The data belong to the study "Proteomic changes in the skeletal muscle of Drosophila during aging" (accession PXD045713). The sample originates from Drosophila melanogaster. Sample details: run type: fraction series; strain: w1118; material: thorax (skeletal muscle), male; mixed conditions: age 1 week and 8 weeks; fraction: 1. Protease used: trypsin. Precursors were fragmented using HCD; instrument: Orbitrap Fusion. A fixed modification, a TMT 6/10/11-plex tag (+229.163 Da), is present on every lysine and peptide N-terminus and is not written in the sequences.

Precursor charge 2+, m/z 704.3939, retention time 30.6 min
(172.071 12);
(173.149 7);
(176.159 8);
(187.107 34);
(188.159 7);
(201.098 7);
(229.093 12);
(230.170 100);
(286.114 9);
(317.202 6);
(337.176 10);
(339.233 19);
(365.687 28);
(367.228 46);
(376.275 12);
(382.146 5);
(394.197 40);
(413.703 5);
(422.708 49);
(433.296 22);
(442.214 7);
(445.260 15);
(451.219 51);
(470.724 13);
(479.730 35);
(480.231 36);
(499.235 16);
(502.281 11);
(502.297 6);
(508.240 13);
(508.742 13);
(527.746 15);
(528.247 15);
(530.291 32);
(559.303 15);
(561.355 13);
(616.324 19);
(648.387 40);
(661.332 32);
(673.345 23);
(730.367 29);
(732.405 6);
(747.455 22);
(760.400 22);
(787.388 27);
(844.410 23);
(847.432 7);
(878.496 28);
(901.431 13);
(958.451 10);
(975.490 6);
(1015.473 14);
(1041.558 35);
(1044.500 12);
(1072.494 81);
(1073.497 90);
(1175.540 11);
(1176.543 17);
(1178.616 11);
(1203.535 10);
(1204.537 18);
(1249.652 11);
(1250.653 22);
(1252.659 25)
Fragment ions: 230.170 [whole tag], 339.233 [a_1], 367.228 [b_1], 376.275 [y_1], 433.296 [y_2], 502.297 [a_2], 530.291 [b_2], 561.355 [y_3], 648.387 [y_4], 661.332 [b_3], 732.405 [a_4], 747.455 [y_5], 760.400 [b_4], 847.432 [b_5], 878.496 [y_6], 975.490 [b_6], 1041.558 [y_7]
Best candidate: HYMVSQGK
Chance of being right: 99%
Chemical formula: C57[13C]8H104N14[15N]2O16S; Mass error: -1.0 ppm; Matched intensity: 32%; Bonds covered: 7 of 7; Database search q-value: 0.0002; From protein: Very long-chain-fatty-acid--CoA ligase bubblegum (bgm, Q9V3S9); Protein positions: 356-363; Neutral mass: 1406.773 Da; Stretches of unproven order: none